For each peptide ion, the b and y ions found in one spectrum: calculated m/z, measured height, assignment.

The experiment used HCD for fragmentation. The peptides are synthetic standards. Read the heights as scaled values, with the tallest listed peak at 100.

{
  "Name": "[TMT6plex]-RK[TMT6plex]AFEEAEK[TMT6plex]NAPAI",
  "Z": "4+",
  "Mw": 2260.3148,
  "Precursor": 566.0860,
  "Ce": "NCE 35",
  "mass_to_charge": [132.102,203.139,300.192,371.229,430.924,473.938,545.842,593.024,610.364,626.024,631.038,654.717,687.068,710.403,710.747,889.032],
  "RelativeIntensity": [8,4,23,2,3,4,2,17,5,3,65,100,11,5,31,3],
  "ion": ["y1","y2","y3","y4","b7^3","b8^3","b5^2","b9^3","b6^2","y13^3","b10^3","b11^3","b12^3","b8^2","b13^3","b9^2"]
}

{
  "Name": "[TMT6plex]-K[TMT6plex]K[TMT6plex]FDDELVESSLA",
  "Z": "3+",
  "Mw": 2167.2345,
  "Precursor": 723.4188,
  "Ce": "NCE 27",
  "mass_to_charge": [203.139,290.171,377.203,506.246,603.894,661.408,725.929,782.471,832.005,896.527,940.043,983.559],
  "RelativeIntensity": [100,11,11,5,58,58,32,68,84,84,53,100],
  "ion": ["y2","y3","y4","y5","b4^2","b5^2","b6^2","b7^2","b8^2","b9^2","b10^2","b11^2"]
}

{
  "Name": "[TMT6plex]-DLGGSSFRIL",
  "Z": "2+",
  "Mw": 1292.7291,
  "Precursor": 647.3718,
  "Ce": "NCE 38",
  "mass_to_charge": [132.102,245.186,345.197,401.287,458.281,515.303,525.282,548.355,572.324,581.825,635.388,659.356,722.420,746.388,779.441,836.462,893.457,949.547],
  "RelativeIntensity": [6,15,94,6,23,15,100,6,19,12,4,31,2,48,6,29,15,52],
  "ion": ["y1","y2","b1","y3","b2","b3","b8^2","y4","b4","b9^2","y5","b5","y6","b6","y7","y8","b7","y9"]
}

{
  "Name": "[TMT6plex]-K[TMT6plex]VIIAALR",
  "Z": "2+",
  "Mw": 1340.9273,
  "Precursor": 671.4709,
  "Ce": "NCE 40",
  "mass_to_charge": [175.119,272.184,288.203,359.240,456.836,492.355,527.873,543.361,584.415,587.428,656.445,686.497,755.514,799.581,912.665,983.702,1054.739],
  "RelativeIntensity": [100,3,7,6,56,82,56,8,13,33,11,21,27,30,21,29,26],
  "ion": ["y1","y5^2","y2","y3","b4^2","b5^2","b6^2","y5","b7^2","b1","y6","b2","y7","b3","b4","b5","b6"]
}

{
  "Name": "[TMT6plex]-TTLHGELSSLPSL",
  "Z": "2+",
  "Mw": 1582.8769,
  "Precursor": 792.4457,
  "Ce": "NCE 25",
  "mass_to_charge": [219.134,316.187,429.271,434.740,491.282,534.798,545.350,578.314,603.335,634.856,682.409,683.382,726.898,739.430,868.473,981.557,1068.589,1155.621,1268.705],
  "RelativeIntensity": [5,100,7,9,17,18,2,33,1,23,5,6,9,1,4,5,3,6,36],
  "ion": ["y2","y3","y4","b6^2","b7^2","b8^2","b3","b9^2","y6","b10^2","b4","b11^2","b12^2","b5","b6","b7","b8","b9","b10"]
}

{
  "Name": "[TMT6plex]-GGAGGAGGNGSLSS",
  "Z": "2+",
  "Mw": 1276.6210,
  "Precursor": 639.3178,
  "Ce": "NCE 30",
  "mass_to_charge": [193.082,306.166,415.250,472.272,529.293,600.330,657.352,714.373,828.416,885.438,972.470,1085.554],
  "RelativeIntensity": [47,15,10,11,19,100,50,48,42,34,79,18],
  "ion": ["y2","y3","b3","b4","b5","b6","b7","b8","b9","b10","b11","b12"]
}